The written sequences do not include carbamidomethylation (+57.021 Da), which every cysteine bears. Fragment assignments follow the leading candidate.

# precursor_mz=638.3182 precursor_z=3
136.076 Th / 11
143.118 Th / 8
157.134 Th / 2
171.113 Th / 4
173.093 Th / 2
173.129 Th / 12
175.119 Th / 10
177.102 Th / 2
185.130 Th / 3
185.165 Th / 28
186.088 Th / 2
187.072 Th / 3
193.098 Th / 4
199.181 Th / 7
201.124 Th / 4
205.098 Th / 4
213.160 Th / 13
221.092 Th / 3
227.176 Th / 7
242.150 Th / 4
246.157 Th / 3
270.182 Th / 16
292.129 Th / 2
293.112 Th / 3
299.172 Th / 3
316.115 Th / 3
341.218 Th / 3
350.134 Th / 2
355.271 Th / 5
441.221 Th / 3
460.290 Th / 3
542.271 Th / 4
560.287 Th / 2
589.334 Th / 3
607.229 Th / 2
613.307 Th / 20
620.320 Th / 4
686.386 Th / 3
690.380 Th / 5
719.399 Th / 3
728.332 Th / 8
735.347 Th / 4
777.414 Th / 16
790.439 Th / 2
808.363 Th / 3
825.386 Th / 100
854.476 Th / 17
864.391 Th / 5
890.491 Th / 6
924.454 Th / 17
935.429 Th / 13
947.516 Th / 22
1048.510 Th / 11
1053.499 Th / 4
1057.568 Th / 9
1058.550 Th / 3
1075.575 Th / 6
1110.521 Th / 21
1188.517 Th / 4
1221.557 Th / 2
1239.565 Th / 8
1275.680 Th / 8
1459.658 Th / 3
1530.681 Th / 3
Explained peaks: 136.076 -> Imm-Y, 143.118 -> int GI-CO, 157.134 -> int IA-CO, 171.113 -> int GI, 173.093 -> int AT, 175.119 -> y1, 185.130 -> int IA, 185.165 -> a2, 187.072 -> int EG, 193.098 -> int GY-CO, 213.160 -> b2, 221.092 -> int GY, 242.150 -> int GIA, 270.182 -> b3, 292.129 -> int AGY, 293.112 -> int YE, 299.172 -> int GIAG, 316.115 -> int EGE, 341.218 -> int VGIA, 350.134 -> int GYE, 441.221 -> y3, 542.271 -> y4, 613.307 -> y5, 728.332 -> y6, 808.363 -> y7-NH3, 825.386 -> y7, 924.454 -> y8, 1053.499 -> y9, 1110.521 -> y10, 1221.557 -> y11-H2O, 1239.565 -> y11, 1459.658 -> y13, 1530.681 -> y14
Rank 1: LVGIAGYEGEVPDATHER (99%)
Calculated monoisotopic mass: 1911.9327 Da
Share of listed intensity explained: 62%
Bond coverage: 14 of 17
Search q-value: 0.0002
Source protein: D-threonine aldolase (SRIMR7_14470, A0ABY3YZM6)
Species: Streptomyces rimosus
Measured neutral mass: 1911.933 Da
Order not shown by the fragments: L1-V2, G6-Y7, H16-E17

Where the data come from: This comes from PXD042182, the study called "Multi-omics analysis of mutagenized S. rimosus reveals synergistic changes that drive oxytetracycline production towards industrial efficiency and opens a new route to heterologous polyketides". This one is from Streptomyces rimosus subsp. rimosus. Sample conditions: material: cells. The digest was prepared with trypsin. MS/MS acquired on Q Exactive HF. The peak lists were processed by MaxQuant, which moves fragments of known charge to their 1+ m/z.